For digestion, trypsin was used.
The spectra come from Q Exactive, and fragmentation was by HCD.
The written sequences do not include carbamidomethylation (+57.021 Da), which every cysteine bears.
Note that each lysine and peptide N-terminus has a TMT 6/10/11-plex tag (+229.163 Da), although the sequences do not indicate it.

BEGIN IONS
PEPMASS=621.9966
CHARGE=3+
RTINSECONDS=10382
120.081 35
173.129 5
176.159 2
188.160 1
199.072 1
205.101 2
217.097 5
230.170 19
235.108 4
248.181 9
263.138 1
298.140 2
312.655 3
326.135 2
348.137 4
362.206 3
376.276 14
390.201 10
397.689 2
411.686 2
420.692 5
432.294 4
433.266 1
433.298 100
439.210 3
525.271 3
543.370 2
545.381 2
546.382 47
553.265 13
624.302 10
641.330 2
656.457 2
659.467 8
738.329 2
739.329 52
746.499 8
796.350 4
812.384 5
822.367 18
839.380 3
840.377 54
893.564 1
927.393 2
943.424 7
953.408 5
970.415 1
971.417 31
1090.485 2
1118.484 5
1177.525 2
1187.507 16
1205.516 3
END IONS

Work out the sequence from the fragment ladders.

The precursor is at m/z 621.9966, its charge is 3+, and its neutral mass is 1862.968 Da.

y series from the C-terminal end, starting value H2O + H+ (19.018):
y1 376.276: +357.258 = K(+229.16)
y2 433.298: +57.022 = G
y3 546.382: +113.084 = L/I
y4 659.467: +113.085 = L/I
y5 746.499: +87.032 = S
y6 893.564: +147.065 = F
Last y ion to MH+: 970.41 = an open gap

The b ions, taken from the N-terminus, build up from a proton (1.007):
b1 390.201: +389.194 = C(+57.02) with the terminal +229.16
b2 553.265: +163.064 = Y
b3 624.302: +71.037 = A
b4 739.329: +115.027 = D
b5 840.377: +101.048 = T
b6 971.417: +131.040 = M
b7 1118.484: +147.067 = F
b8 1205.516: +87.032 = S

Matched to CYADTMFSLLGK, 1862.968 Da calc. The ladders do not distinguish L from I.

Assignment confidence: 99%
Ions assigned: {"immonium F": 120.08, "tag ion": 230.17, "internal YA": 235.11, "a1": 362.21, "y1": 376.28, "b1": 390.20, "y2": 433.30, "a2": 525.27, "y3": 546.38, "b2": 553.27, "b3": 624.30, "y4": 659.47, "b4": 739.33, "y5": 746.50, "a5": 812.38, "b5-H2O": 822.37, "b5": 840.38, "y6": 893.56, "a6": 943.42, "b6-H2O": 953.41, "b6": 971.42, "a7": 1090.49, "b7": 1118.48, "a8": 1177.53, "b8-H2O": 1187.51, "b8": 1205.52}